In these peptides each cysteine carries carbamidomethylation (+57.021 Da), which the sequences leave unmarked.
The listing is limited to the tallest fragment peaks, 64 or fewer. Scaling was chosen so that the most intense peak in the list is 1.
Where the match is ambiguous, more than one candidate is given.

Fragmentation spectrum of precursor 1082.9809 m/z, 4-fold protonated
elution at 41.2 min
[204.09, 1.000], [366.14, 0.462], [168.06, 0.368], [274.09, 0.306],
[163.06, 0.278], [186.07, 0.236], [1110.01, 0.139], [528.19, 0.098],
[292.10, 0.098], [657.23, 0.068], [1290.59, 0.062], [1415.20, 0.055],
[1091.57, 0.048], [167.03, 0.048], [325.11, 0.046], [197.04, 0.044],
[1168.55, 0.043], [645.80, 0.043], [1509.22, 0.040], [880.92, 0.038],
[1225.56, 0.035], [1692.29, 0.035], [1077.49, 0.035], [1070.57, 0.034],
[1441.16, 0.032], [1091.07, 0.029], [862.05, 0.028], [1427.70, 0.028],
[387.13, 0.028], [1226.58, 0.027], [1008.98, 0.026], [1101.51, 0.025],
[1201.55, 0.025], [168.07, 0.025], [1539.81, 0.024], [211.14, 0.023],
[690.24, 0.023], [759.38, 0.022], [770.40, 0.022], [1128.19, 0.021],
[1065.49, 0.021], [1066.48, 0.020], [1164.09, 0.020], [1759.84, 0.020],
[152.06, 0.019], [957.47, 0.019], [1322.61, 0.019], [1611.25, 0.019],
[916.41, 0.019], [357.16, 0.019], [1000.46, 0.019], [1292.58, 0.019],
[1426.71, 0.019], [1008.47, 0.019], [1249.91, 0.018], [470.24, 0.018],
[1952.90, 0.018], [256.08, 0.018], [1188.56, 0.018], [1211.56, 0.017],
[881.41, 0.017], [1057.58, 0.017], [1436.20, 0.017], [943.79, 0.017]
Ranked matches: none found

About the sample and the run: Tissue samples come in paired C and N pieces from nine donors (G2–G10), possibly cancer and adjacent normal tissue. Plasma and RB samples were processed in triplicate with additional pretreatment variants (SMSC, RPR). Enzyme used for proteolysis: trypsin. These are HCD spectra.